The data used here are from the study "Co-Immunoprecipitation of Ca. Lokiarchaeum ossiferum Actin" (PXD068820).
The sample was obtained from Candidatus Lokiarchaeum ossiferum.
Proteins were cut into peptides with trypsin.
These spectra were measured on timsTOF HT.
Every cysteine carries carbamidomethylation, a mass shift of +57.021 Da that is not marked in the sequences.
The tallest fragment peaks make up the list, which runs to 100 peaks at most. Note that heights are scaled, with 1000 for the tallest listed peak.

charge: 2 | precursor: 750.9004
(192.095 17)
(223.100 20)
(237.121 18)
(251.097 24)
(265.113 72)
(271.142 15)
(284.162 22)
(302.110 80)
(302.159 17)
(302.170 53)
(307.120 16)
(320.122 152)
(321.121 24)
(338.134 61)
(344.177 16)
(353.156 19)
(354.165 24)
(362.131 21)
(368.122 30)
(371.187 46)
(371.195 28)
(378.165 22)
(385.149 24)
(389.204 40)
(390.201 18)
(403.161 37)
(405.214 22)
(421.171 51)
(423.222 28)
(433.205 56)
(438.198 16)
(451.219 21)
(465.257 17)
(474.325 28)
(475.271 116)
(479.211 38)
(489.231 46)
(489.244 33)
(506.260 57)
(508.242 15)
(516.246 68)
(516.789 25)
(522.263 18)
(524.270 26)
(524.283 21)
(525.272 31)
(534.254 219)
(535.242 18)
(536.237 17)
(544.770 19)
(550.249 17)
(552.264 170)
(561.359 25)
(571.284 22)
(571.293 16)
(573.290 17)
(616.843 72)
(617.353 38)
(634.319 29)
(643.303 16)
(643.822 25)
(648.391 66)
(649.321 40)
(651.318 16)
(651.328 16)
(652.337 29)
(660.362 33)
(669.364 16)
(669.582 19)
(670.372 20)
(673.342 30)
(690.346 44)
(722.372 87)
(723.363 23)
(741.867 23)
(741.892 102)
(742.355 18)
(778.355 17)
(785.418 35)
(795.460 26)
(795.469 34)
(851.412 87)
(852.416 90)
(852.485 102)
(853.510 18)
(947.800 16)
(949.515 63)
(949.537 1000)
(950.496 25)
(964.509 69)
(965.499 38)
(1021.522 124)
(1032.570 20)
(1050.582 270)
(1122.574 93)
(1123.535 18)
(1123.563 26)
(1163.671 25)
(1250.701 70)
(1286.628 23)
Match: YSSLTPGFSSLTLK
Confidence: 99%
Modified residues: none
Formula: C69H109N15O22
Theoretical neutral mass: 1499.7872 Da
Bond coverage: 10 of 13
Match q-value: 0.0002
Protein match: FUZ/MON1/HPS1 first Longin domain-containing protein (NEF87_000732, A0ABY6HLR8)
Order not shown by the fragments: L11-K14
Identified fragments: internal SLT-H2O 284.16, internal SLT 302.17, b3-H2O 320.12, b3 338.13, internal SSLT 389.20, a4 423.22, b4-H2O 433.21, b4 451.22, y4 474.33, y9 2+ 475.27, y10-H2O 2+ 516.79, a5 524.27, b5-H2O 534.25, b5 552.26, y5 561.36, y12-H2O 2+ 616.84, y6 648.39, b6 649.32, y13-H2O 2+ 660.36, y13 2+ 669.36, parent-H2O 2+ 741.89, y7 795.46, y8 852.49, y9 949.54, y10-H2O 1032.57, y10 1050.58, y11 1163.67, y12 1250.70
Likely also present: VDYTGLEAEFEVK/2 at m/z 750.37, with b3 378.17, b4 479.21, b5 536.24, y6 722.37, y7 851.41, y9 1021.52, y10 1122.57